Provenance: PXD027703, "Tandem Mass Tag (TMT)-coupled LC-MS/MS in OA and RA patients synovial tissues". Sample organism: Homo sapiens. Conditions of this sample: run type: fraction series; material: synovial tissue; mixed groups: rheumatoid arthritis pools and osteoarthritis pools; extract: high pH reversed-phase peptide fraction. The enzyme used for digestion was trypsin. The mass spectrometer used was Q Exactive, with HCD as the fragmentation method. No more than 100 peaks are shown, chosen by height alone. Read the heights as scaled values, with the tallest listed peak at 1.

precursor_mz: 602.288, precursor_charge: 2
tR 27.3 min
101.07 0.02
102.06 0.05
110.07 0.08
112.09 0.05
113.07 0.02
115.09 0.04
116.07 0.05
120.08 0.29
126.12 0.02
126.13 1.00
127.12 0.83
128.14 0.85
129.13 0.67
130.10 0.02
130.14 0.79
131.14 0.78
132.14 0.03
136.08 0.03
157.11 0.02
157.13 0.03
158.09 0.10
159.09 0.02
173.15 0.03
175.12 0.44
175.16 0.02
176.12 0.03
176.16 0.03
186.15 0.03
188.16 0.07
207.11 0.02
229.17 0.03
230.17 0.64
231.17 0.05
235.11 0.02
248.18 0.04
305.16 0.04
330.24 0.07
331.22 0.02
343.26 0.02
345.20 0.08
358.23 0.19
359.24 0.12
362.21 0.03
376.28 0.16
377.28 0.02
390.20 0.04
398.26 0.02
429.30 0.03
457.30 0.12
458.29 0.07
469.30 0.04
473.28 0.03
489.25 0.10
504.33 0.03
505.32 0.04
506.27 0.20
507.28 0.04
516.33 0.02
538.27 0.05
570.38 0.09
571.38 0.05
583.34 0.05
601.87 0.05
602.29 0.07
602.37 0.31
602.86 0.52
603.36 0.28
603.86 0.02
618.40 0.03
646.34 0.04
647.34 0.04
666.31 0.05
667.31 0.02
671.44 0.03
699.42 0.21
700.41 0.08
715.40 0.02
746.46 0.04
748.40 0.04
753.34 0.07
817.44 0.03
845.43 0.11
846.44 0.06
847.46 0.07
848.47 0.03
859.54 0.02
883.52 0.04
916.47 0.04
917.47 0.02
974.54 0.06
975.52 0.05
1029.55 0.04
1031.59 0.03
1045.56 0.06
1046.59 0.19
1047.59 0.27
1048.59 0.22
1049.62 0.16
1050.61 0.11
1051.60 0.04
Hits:
1. (tmt)-C(cam)FESFER	fairly high
Matched intensity: 56% | Bond coverage: 4 of 6 | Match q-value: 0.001 | Taxon: Homo sapiens | Order not shown by the fragments: F2-E3, F5-E6
Fragment matches:
102.06,E immonium
112.09,R-17 immonium
120.08,F immonium
126.12,reporter ion
126.13,reporter ion
127.12,reporter ion
128.14,reporter ion
129.13,reporter ion
130.14,reporter ion
131.14,reporter ion
132.14,reporter ion isotope
157.11,y1-18
158.09,y1-17
175.12,y1
176.12,y1 isotope
230.17,whole tag
231.17,whole tag isotope
362.21,a1
390.20,b1
538.27,y4
602.29,precursor^2+
666.31,b3
667.31,b3 isotope
753.34,b4
Probable co-eluting peptide: (tmt)-QVLEPSFR/2 at m/z 602.85, with b2 457.30, y4 506.27, b3 570.38, b4 699.42, y6 748.40